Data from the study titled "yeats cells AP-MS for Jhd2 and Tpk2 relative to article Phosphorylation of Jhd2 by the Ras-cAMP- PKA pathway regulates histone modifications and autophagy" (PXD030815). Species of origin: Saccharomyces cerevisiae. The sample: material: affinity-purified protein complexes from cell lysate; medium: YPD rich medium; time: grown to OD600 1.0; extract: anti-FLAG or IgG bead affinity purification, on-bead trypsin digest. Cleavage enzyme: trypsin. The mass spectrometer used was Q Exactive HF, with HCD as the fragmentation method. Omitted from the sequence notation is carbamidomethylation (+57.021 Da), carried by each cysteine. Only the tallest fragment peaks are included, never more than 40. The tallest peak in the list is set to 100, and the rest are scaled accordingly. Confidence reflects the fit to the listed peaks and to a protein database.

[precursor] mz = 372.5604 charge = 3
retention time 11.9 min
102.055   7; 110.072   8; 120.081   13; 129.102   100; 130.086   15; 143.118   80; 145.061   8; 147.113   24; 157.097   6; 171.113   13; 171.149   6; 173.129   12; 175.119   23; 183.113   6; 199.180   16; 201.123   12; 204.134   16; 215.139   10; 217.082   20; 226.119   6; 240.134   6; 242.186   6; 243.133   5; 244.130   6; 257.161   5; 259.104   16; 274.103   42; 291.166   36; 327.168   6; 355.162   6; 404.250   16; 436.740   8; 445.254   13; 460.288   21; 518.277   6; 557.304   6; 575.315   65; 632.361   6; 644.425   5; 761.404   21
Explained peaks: 147.113 [y1 +K], 204.134 [y2 +G], 291.166 [y3 +S], 404.250 [y4 +L], 632.361 [y6 +EV], 761.404 [y7 +E], 445.254 [y8 2+ +K], 129.102 [y1-H2O], 130.086 [y1-NH3], 436.740 [y8-NH3 2+], 199.180 [a2], 102.055 [imm. E]
Candidate: ILKEEVLSGK
Conf.: 99%
Modified residues: none
Mass error: -0.4 ppm
Intensity explained: 39%
Bonds covered: 7 of 9
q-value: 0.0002
From protein: Anthranilate phosphoribosyltransferase (TRP4, P07285)
Measured neutral mass: 1114.659 Da